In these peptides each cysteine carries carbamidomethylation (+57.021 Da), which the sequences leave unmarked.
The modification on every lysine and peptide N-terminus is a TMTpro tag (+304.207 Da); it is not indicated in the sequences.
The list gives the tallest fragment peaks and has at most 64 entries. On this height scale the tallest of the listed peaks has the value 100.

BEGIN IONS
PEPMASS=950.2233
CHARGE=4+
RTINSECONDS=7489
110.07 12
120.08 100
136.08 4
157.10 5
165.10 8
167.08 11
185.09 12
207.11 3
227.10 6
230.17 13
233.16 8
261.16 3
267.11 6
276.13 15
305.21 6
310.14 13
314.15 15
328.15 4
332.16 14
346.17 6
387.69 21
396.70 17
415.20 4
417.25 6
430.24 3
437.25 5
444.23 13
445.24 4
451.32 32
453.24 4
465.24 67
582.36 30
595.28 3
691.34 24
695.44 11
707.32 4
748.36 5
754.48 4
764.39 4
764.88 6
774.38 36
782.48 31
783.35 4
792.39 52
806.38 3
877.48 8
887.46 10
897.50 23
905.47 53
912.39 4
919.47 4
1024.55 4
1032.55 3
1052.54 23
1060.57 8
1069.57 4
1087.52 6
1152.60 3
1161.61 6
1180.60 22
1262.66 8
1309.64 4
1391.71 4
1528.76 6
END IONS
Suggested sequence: CPETLFQPSFIGMESAGIHETTYN[Deamidated]SIMK
Reliability: secure
Alternatives: none
Calculated mass: 3796.8648 Da
Precursor mass error: -0.2 ppm
Bond coverage: 17 of 27
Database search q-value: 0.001
Observed mass: 3796.864 Da
Order not fixed by the main ion series: P2-E3, P8-I11, G12-I18
Assignments:
120.08 → imm(F)
465.24 → b1
905.47 → b5
792.39 → b4
774.38 → b4-18
451.32 → y1
782.48 → y4
582.36 → y2
691.34 → b3
897.50 → y5
1052.54 → b6
1180.60 → b7
276.13 → internal FQ
314.15 → internal PSF-18
332.16 → internal PSF
310.14 → internal PET-18
185.09 → internal PS
110.07 → imm(H)
167.08 → internal PS-18
695.44 → y3
887.46 → b5-18
1262.66 → y8
1060.57 → y6
877.48 → a5
233.16 → internal LF-28
267.11 → internal HE
305.21 → whole tag
1161.61 → y7
1087.52 → y17^2
227.10 → internal PE
764.88 → y10^2
1528.76 → y10
157.10 → internal PS-28
437.25 → a1
1391.71 → y9
764.39 → a4
1024.55 → a6
328.15 → internal PET
445.24 → internal PSFI
136.08 → imm(Y)
1309.64 → y21^2
261.16 → internal LF
1152.60 → a7

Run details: The sample analysed here came from Homo sapiens. Peptides were generated by digestion with trypsin. Run on Orbitrap Exploris 480, fragmented with HCD.